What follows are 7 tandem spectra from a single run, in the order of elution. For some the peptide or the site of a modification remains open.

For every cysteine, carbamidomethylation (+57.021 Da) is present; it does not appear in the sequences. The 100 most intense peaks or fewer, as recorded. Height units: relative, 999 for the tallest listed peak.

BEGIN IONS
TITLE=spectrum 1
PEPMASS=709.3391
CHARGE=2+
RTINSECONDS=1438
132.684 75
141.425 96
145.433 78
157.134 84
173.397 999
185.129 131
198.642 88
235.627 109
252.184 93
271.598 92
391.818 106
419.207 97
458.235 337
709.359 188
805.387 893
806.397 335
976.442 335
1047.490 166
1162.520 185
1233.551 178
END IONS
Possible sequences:
1. ALADAGNPSYPADR (90%)
Chemical formula: C60H92N18O22; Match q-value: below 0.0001; Protein's organism: Ferrimicrobium acidiphilum; Observed mass: 1416.664 Da
Ions assigned:
| m/z | ion |
|---|---|
| 157.134 | a2 |
| 185.129 | b2 |
| 458.235 | y4 |
| 805.387 | y7 |
| 806.397 | y7 13C |
| 976.442 | y9 |
| 1047.490 | y10 |
| 1162.520 | y11 |
| 1233.551 | y12 |

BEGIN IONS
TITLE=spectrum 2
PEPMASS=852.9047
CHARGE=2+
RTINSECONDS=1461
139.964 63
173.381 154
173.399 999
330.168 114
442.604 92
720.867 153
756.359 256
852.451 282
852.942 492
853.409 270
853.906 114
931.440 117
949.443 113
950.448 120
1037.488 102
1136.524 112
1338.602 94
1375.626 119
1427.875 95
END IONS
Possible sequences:
1. APAQTGQASHPPMTPVD (60%)
Observed mass: 1703.795 Da
Ions assigned:
| m/z | ion |
|---|---|
| 330.168 | y3 |
| 756.359 | y7 |
| 931.440 | b10-H2O |
| 949.443 | b10 |
| 950.448 | b10 13C |
| 1375.626 | b14 |

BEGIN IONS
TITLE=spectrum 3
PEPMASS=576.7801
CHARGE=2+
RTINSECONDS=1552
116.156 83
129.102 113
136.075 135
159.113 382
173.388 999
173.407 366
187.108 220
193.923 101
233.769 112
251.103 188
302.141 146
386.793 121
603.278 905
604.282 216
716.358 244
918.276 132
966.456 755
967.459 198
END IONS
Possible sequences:
1. SVSYLPSEDR (80%)
Observed mass: 1151.546 Da
Ions assigned:
| m/z | ion |
|---|---|
| 136.075 | imm Y |
| 159.113 | a2 |
| 187.108 | b2 |
| 251.103 | internal SY |
| 302.141 | y5++ |
| 603.278 | y5 |
| 604.282 | y5 13C |
| 716.358 | y6 |
| 966.456 | y8 |
| 967.459 | y8 13C |

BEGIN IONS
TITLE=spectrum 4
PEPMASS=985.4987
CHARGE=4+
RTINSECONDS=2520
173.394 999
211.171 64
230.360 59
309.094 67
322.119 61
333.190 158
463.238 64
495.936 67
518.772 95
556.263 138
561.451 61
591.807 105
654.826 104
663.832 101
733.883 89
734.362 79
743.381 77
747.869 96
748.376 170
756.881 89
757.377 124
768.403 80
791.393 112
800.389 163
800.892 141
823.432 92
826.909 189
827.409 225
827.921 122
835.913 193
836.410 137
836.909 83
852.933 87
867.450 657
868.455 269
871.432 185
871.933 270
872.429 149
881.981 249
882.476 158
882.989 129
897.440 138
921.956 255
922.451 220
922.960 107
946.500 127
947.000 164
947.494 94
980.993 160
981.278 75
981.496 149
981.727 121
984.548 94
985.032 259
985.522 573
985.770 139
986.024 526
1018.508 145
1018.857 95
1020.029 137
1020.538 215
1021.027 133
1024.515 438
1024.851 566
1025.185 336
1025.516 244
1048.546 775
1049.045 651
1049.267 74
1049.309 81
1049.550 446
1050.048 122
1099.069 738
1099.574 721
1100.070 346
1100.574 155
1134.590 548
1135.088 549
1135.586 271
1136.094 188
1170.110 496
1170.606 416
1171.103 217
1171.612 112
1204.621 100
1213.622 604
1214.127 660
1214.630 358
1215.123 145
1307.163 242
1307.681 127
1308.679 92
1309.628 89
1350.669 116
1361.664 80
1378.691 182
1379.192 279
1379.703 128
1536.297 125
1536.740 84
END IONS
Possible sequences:
1. HRFDPTIPAFGSWSAATGFQ(deam)GAVLTGTTRPVYVDGTR as its M+1 isotope (90%)
Chemical formula: C178H265N49O53; Protein's organism: Ferrimicrobium acidiphilum; Observed mass: 3937.966 Da (M+1 peak)
Ions assigned:
| m/z | ion |
|---|---|
| 333.190 | y3 |
| 556.263 | b4 |
| 591.807 | b10++ |
| 654.826 | b12-H2O++ |
| 663.832 | b12++ |
| 747.869 | b13-H2O++ |
| 748.376 | b13-H2O++ 13C |
| 756.881 | b13++ |
| 757.377 | b13++ 13C |
| 768.403 | y14++ |
| 800.389 | b14++ |
| 800.892 | b14++ 13C |
| 826.909 | b15-H2O++ |
| 827.409 | b15-NH3++ |
| 835.913 | b15++ |
| 836.410 | b15++ 13C |
| 836.909 | b15++ 13C2 |
| 867.450 | b7 |
| 868.455 | b7 13C |
| 871.432 | b16++ |
| 871.933 | b16++ 13C |
| 872.429 | b16++ 13C2 |
| 881.981 | y17++ |
| 882.476 | y17++ 13C |
| 921.956 | b17++ |
| 922.451 | b17++ 13C |
| 922.960 | b17++ 13C2 |
| 946.500 | y18++ |
| 947.000 | y18++ 13C |
| 947.494 | y18++ 13C2 |
| 980.993 | precursor-NH3++++ |
| 1018.508 | b9-NH3 |
| 1020.029 | y19++ |
| 1020.538 | y19++ 13C |
| 1024.515 | y30+++ |
| 1024.851 | y30+++ 13C |
| 1025.185 | y30+++ 13C2 |
| 1025.516 | y30+++ 13C3 |
| 1048.546 | y20++ |
| 1049.045 | y20++ 13C |
| 1049.550 | y20++ 13C2 |
| 1050.048 | y20++ 13C3 |
| 1099.069 | y21++ |
| 1099.574 | y21++ 13C |
| 1100.070 | y21++ 13C2 |
| 1100.574 | y21++ 13C3 |
| 1134.590 | y22++ |
| 1135.088 | y22++ 13C |
| 1135.586 | y22++ 13C2 |
| 1136.094 | y22++ 13C3 |
| 1170.110 | y23++ |
| 1170.606 | y23++ 13C |
| 1171.103 | y23++ 13C2 |
| 1171.612 | y23++ 13C3 |
| 1204.621 | y24-H2O++ |
| 1213.622 | y24++ |
| 1214.127 | y24++ 13C |
| 1214.630 | y24++ 13C2 |
| 1215.123 | y24++ 13C3 |
| 1309.628 | b12-NH3 |
| 1378.691 | y27++ |
| 1379.192 | y27++ 13C |
| 1379.703 | y27++ 13C2 |

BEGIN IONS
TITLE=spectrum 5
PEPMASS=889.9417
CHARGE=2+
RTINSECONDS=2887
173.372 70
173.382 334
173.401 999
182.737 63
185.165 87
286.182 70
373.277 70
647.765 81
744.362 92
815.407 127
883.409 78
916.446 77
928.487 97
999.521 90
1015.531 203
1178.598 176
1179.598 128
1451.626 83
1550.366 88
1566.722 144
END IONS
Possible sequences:
1. LVDSWYSLAGFALHEA (90%)
Chemical formula: C84H119N19O24; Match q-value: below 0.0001; Protein's organism: Ferrimicrobium acidiphilum; Observed mass: 1777.869 Da
Ions assigned:
| m/z | ion |
|---|---|
| 185.165 | a2 |
| 744.362 | y7 |
| 815.407 | y8 |
| 928.487 | y9 |
| 1015.531 | y10 |
| 1178.598 | y11 |
| 1179.598 | y11 13C |
| 1566.722 | y14 |

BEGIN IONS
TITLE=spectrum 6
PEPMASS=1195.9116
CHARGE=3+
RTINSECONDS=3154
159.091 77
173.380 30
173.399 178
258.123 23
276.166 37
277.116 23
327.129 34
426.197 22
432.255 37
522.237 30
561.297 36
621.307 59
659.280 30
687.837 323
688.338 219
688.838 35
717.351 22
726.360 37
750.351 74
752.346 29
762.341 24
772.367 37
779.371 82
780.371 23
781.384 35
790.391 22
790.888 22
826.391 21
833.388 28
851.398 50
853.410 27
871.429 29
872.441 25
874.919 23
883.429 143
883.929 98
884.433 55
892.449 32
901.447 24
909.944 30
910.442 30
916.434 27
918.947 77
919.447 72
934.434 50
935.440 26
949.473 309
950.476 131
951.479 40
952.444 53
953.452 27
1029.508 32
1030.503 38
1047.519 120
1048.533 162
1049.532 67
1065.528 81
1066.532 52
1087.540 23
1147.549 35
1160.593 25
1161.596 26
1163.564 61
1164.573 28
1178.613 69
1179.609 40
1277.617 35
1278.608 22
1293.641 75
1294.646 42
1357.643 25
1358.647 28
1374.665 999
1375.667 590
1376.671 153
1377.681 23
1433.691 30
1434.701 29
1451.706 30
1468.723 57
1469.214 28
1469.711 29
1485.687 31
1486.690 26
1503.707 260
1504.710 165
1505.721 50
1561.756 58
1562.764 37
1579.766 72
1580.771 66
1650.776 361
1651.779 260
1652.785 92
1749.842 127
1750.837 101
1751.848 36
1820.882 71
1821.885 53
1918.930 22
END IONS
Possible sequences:
1. LFNM(ox)VETTILDGTQWAVFEPNDVGLW(diox)EGVTR (90%)
Chemical formula: C161H241N39O52S; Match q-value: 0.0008; Protein's organism: Ferrimicrobium acidiphilum; Observed mass: 3584.713 Da
Ions assigned:
| m/z | ion |
|---|---|
| 159.091 | imm W |
| 258.123 | internal WA |
| 276.166 | y2 |
| 277.116 | internal FE |
| 327.129 | internal PND |
| 426.197 | internal PNDV |
| 432.255 | y4 |
| 522.237 | b4 |
| 561.297 | y5 |
| 621.307 | b5 |
| 687.837 | y12++ |
| 688.338 | y12++ 13C |
| 688.838 | y12++ 13C2 |
| 750.351 | b6 |
| 762.341 | y6-NH3 |
| 779.371 | y6 |
| 780.371 | y6 13C |
| 833.388 | b7-H2O |
| 851.398 | b7 |
| 892.449 | y7 |
| 934.434 | b8-H2O |
| 935.440 | b8-H2O 13C |
| 949.473 | y8 |
| 950.476 | y8 13C |
| 951.479 | y8 13C2 |
| 952.444 | b8 |
| 953.452 | b8 13C |
| 1047.519 | b9-H2O |
| 1048.533 | y9 |
| 1049.532 | y9 13C |
| 1065.528 | b9 |
| 1066.532 | b9 13C |
| 1160.593 | b10-H2O |
| 1161.596 | b10-NH3 |
| 1163.564 | y10 |
| 1164.573 | y10 13C |
| 1178.613 | b10 |
| 1179.609 | b10 13C |
| 1277.617 | y11 |
| 1293.641 | b11 |
| 1294.646 | b11 13C |
| 1357.643 | y12-NH3 |
| 1358.647 | y12-NH3 13C |
| 1374.665 | y12 |
| 1375.667 | y12 13C |
| 1376.671 | y12 13C2 |
| 1377.681 | y12 13C3 |
| 1433.691 | b13-H2O |
| 1434.701 | b13-H2O 13C |
| 1451.706 | b13 |
| 1485.687 | y13-H2O |
| 1486.690 | y13-H2O 13C |
| 1503.707 | y13 |
| 1504.710 | y13 13C |
| 1505.721 | y13 13C2 |
| 1561.756 | b14-H2O |
| 1562.764 | b14-H2O 13C |
| 1579.766 | b14 |
| 1580.771 | b14 13C |
| 1650.776 | y14 |
| 1651.779 | y14 13C |
| 1652.785 | y14 13C2 |
| 1749.842 | y15 |
| 1750.837 | y15 13C |
| 1751.848 | y15 13C2 |
| 1820.882 | y16 |
| 1821.885 | y16 13C |
| 1918.930 | b17-NH3 |

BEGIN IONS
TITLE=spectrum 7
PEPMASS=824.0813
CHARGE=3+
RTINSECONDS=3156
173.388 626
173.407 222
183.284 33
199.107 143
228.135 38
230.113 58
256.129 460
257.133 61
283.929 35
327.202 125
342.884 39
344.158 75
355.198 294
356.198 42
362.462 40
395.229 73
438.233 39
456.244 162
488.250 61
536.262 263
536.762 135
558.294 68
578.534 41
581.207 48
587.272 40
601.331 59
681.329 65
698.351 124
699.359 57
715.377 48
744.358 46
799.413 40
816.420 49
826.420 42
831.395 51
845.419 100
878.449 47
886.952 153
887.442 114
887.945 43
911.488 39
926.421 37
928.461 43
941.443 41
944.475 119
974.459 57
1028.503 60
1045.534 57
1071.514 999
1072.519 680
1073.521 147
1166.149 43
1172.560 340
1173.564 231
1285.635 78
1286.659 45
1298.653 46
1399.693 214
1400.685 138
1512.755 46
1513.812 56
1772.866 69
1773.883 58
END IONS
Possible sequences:
1. (fo)-LGGVTQNPYLNLTPETWYFTK (90%)
Chemical formula: C116H168N26O34; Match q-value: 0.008; Protein's organism: Ferrimicrobium acidiphilum; Observed mass: 2469.222 Da
Ions assigned:
| m/z | ion |
|---|---|
| 199.107 | b2 |
| 228.135 | a3 |
| 230.113 | internal TQ |
| 256.129 | b3 |
| 257.133 | b3 13C |
| 327.202 | a4 |
| 344.158 | internal TQN |
| 355.198 | b4 |
| 356.198 | b4 13C |
| 395.229 | y3 |
| 438.233 | b5-H2O |
| 456.244 | b5 |
| 488.250 | internal NPYL |
| 536.262 | y8++ |
| 536.762 | y8++ 13C |
| 558.294 | y4 |
| 601.331 | internal PYLNL |
| 681.329 | b7-NH3 |
| 698.351 | b7 |
| 699.359 | b7 13C |
| 744.358 | y5 |
| 845.419 | y6 |
| 878.449 | y14-NH3++ |
| 886.952 | y14++ |
| 941.443 | b9-NH3 |
| 974.459 | y7 |
| 1071.514 | y8 |
| 1072.519 | y8 13C |
| 1073.521 | y8 13C2 |
| 1172.560 | y9 |
| 1173.564 | y9 13C |
| 1285.635 | y10 |
| 1298.653 | b12 |
| 1399.693 | y11 |
| 1400.685 | y11 13C |
| 1512.755 | y12 |
| 1772.866 | y14 |
| 1773.883 | y14 13C |

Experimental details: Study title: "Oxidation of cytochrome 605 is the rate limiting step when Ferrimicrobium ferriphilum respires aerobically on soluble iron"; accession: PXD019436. Source organism: Ferrimicrobium acidiphilum DSM 19497. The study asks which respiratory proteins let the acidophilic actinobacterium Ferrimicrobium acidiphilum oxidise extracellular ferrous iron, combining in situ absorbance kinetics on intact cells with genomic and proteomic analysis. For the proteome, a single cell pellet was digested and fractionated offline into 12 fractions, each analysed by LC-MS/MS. Cells lysed in 1% SDS with sonication, reduced with TCEP, alkylated with iodoacetamide, chloroform-methanol precipitated, trypsin digested, SepPak cleaned, basic reverse phase fractionated into 12 fractions; nano C18 LC on Orbitrap Fusion, DDA HCD. Digestion of the proteins employed trypsin. Data were collected with HCD fragmentation on Orbitrap Fusion.